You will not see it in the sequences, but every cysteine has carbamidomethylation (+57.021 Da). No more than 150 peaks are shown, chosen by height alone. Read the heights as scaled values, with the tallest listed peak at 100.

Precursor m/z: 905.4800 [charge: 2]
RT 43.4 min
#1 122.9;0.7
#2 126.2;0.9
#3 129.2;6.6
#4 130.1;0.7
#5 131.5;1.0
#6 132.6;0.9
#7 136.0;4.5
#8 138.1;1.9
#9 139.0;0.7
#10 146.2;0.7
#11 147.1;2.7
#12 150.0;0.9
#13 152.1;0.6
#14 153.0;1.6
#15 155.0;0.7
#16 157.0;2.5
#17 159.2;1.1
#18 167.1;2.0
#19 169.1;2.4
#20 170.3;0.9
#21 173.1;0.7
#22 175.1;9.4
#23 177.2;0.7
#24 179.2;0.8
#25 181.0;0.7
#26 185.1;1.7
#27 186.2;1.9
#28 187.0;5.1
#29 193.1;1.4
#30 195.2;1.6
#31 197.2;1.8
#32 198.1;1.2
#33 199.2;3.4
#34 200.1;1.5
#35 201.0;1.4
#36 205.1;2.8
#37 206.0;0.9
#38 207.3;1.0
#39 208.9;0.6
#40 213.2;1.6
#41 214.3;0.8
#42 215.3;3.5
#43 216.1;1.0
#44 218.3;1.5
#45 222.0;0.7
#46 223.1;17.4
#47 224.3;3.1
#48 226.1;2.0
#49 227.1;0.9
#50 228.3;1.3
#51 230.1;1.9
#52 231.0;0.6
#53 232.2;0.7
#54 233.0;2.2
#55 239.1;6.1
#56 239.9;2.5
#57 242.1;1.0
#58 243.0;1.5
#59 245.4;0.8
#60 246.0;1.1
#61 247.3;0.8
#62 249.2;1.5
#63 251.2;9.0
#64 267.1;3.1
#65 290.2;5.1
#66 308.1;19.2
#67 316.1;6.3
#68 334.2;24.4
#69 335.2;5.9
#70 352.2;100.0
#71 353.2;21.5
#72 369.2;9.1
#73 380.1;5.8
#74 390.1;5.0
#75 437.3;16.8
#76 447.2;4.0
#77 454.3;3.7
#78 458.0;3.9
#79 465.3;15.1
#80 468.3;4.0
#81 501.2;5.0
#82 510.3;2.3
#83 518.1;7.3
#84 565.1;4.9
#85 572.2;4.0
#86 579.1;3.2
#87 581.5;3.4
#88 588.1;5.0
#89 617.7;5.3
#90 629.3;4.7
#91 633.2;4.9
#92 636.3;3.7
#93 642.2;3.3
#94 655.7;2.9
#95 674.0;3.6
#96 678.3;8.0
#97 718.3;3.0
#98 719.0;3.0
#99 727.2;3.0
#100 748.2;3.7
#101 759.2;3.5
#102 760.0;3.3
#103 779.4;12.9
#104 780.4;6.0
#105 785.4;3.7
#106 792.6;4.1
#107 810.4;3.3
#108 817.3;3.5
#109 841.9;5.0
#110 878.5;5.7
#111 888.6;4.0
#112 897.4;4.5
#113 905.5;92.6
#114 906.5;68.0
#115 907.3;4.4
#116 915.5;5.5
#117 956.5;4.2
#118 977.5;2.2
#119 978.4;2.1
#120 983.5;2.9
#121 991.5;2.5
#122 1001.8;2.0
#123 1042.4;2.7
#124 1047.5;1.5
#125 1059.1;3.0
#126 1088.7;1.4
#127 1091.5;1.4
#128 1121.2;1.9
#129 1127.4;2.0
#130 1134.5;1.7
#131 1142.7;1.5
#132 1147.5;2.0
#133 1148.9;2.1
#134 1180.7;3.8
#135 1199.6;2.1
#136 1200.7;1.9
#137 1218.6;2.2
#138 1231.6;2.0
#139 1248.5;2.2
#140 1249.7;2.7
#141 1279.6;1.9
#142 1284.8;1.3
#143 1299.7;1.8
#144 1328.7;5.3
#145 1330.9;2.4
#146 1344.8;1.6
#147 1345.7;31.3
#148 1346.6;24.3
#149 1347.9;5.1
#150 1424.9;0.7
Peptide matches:
1. LTHIPTGIVVTCQNEK, 99%
Formula: C78H132N22O25S; Monoisotopic mass: 1808.9455 Da; Share of listed intensity explained: 36%; Source protein: Peptide chain release factor 2 (prfB, A0QU58); Residues: 261-276; Taxon: Mycolicibacterium smegmatis
Assigned peaks: 147.1 -> y1; 678.3 -> y5; 779.4 -> y6; 878.5 -> y7; 977.5 -> y8; 1345.7 -> y12; 215.3 -> b2; 352.2 -> b3; 465.3 -> b4; 129.2 -> y1-H2O; 501.2 -> y4-NH3; 1231.6 -> y11-NH3; 1328.7 -> y12-NH3; 334.2 -> b3-H2O; 447.2 -> b4-H2O; 437.3 -> a4; 353.2 -> b3 iso1; 780.4 -> y6 iso1; 1346.6 -> y12 iso1

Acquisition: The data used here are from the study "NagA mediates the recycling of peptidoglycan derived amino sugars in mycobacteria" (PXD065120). Species of origin: Mycolicibacterium smegmatis. Recorded for this sample: material: whole cells; medium: Middlebrook 7H9; time: mid-exponential phase (OD600 0.8); genotype: nagA deletion mutant. For digestion, trypsin was used. Which instrument? Orbitrap Fusion. Fragment m/z values are accurate only to about 0.5.